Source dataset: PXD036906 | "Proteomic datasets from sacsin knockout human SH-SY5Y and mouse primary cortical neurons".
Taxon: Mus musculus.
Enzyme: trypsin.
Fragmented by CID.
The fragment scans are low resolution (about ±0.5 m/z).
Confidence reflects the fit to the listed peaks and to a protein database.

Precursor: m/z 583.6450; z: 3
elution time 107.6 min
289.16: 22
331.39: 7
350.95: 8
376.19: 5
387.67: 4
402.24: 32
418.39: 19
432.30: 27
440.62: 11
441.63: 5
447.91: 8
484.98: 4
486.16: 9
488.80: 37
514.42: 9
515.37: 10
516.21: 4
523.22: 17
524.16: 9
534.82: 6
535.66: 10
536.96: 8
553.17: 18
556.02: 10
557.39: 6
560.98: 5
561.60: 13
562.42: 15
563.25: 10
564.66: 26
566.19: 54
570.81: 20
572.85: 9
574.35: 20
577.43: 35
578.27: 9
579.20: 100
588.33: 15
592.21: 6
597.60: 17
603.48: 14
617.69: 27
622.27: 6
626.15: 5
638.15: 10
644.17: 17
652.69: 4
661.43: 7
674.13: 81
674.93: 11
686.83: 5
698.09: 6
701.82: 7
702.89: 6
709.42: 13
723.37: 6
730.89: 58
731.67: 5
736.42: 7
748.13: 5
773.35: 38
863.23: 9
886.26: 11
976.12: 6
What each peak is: y2+ at 289.16 | y3+ at 402.24 | y4+ at 515.37 | y5+ at 644.17 | y6+ at 773.35 | y7+ at 886.26 | b5+ at 863.23 | b6++ at 488.80 | b7++ at 553.17 | b8++ at 617.69 | b9++ at 674.13 | b10++ at 730.89 | y4+ iso1 at 516.21
Putative IDs:
1. (tmt)-QMNPYIEEILNR, 99%
Modifications: a TMT 6/10/11-plex tag on the N-terminus
Molecular formula: C74[13C]4H126N19[15N]O23S
Monoisotopic mass: 1747.9130 Da
Mass error: +0.1 ppm
From protein: Exportin-T (Xpot, Q9CRT8)
Position in protein: 559-570
Measured neutral mass: 1747.913 Da
Order not shown by the fragments: Q1-Y5, N11-R12